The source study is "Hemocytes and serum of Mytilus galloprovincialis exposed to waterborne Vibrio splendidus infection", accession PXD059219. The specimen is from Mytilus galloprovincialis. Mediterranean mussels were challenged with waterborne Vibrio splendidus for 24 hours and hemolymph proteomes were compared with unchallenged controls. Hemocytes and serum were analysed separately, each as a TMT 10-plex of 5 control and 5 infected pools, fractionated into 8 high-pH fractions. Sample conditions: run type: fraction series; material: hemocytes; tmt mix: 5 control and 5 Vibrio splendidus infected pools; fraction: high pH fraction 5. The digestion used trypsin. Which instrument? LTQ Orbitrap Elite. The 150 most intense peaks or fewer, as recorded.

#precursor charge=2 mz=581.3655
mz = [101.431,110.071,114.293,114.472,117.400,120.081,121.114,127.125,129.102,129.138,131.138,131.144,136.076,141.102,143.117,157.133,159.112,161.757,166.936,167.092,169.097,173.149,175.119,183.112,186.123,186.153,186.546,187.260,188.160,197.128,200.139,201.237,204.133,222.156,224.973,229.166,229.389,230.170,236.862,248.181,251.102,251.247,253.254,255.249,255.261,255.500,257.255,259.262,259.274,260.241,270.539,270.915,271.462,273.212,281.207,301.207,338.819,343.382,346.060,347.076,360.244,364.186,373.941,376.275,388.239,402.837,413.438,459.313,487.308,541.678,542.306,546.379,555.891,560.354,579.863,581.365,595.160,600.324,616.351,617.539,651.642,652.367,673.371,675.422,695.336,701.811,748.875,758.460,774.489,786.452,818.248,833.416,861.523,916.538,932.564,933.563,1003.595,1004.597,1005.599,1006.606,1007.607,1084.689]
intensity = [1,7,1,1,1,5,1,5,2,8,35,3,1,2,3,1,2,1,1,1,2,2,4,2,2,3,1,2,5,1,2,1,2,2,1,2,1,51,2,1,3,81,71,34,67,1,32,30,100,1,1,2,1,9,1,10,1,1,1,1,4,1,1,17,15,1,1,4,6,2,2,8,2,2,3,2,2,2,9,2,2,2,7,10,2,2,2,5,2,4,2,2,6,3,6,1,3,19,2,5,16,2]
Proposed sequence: (tmt)-ASVEGLK(tmt)
Confidence: 90%
Other possibilities: none close
Molecular formula: C46[13C]8H94N10[15N]2O15; Calculated mass: 1160.7171 Da; Cleavages seen: 6 of 6
Peak assignments:
127.125,reporter
129.138,reporter
131.138,reporter
131.144,reporter
230.170,intact tag
273.212,a1
301.207,b1
360.244,a2
376.275,y1
388.239,b2
459.313,a3
487.308,b3
546.379,y3
581.365,p^2
616.351,b4
673.371,b5
675.422,y4
758.460,a6
774.489,y5
786.452,b6
861.523,y6